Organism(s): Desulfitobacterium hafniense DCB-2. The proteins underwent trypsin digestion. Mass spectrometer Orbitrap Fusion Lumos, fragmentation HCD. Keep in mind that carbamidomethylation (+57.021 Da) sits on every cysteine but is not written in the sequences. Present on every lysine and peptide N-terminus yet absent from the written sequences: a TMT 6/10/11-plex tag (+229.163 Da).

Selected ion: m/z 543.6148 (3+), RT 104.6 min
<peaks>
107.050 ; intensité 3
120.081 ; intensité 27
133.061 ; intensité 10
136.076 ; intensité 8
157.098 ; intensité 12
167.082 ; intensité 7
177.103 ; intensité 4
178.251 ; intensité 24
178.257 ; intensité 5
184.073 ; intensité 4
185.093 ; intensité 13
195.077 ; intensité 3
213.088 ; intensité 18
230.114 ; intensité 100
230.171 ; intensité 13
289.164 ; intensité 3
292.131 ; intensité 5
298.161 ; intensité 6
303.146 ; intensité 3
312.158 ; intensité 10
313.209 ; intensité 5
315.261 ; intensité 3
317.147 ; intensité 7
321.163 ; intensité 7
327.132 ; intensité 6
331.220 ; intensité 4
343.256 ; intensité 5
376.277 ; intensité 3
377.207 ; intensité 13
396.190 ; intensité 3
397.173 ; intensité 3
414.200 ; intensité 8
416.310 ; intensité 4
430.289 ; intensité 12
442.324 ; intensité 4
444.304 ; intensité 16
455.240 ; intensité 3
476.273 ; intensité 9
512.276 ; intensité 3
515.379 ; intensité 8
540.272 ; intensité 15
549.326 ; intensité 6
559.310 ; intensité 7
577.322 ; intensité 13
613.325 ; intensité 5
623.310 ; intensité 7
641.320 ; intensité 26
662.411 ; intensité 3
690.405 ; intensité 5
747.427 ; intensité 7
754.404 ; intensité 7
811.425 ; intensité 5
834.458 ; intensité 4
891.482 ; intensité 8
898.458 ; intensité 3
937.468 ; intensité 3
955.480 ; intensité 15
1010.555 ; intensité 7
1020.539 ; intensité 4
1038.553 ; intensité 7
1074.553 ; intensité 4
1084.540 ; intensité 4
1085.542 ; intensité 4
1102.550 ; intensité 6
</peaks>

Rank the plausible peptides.
M(ox)YTLGSGFIPSPN
Estimated confidence: very high, 99%

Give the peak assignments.
230.114 → y2
120.081 → immonium F
641.320 → b3
213.088 → y2-NH3
540.272 → b2
955.480 → b7
185.093 → PS internal
577.322 → b3-CH4SO
377.207 → b1
230.171 → whole tag
157.098 → PS-CO internal
133.061 → y1
476.273 → b2-CH4SO
136.076 → immonium Y
891.482 → b7-CH4SO
414.200 → y4
747.427 → b5-CH4SO
623.310 → b3-H2O
754.404 → b4
1038.553 → b8-CH4SO
317.147 → y3
167.082 → PS-H2O internal
1102.550 → b8
292.131 → SGF internal
811.425 → b5
613.325 → a3
690.405 → b4-CH4SO
1085.542 → b8-H2O M+1
1074.553 → a8
834.458 → b6-CH4SO
1084.540 → b8-H2O
396.190 → y4-H2O
937.468 → b7-H2O
397.173 → y4-NH3
898.458 → b6
512.276 → a2